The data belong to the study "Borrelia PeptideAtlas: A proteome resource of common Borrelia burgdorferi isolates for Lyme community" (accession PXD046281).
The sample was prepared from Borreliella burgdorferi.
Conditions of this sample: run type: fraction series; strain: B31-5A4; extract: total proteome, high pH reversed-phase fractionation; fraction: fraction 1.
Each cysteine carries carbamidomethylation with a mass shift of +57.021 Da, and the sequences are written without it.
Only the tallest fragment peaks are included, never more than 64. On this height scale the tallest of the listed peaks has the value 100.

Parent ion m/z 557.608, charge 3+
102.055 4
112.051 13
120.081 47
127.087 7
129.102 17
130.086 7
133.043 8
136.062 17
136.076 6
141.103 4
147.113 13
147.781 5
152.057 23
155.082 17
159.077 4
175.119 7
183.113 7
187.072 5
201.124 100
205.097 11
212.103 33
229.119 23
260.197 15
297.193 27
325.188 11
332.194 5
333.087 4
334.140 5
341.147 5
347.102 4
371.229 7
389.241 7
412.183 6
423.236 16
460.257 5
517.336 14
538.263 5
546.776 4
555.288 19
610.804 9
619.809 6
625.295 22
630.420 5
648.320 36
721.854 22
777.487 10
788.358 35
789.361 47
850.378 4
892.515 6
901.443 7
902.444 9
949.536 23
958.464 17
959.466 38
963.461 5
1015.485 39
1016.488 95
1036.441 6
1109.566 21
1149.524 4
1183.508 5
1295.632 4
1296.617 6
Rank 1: DLFGECGDFIKELK
Certainty: confident, 99%
Formula: C75H115N17O24S | Calculated monoisotopic mass: 1669.8022 Da | Matched intensity: 43% | Cleavages seen: 12 of 13 | Residues the ladder does not order: D1-L2
Assigned peaks: E immonium = 102.055, F immonium = 120.081, y_1-H2O = 129.102, y_1-NH3 = 130.086, C(cam) immonium = 133.043, y_1 = 147.113, a_2 = 201.124, b_2 = 229.119, y_2 = 260.197, int(CGD) = 333.087, int(FGE) = 334.140, int(GEC) = 347.102, y_3-H2O = 371.229, y_3 = 389.241, y_4 = 517.336, y_9-NH3^2+ = 546.776, y_9^2+ = 555.288, y_10-H2O^2+ = 610.804, y_10^2+ = 619.809, y_5 = 630.420, y_11^2+ = 648.320, y_12^2+ = 721.854, y_6 = 777.487, y_7 = 892.515, y_8 = 949.536, y_9 = 1109.566, y_11 = 1295.632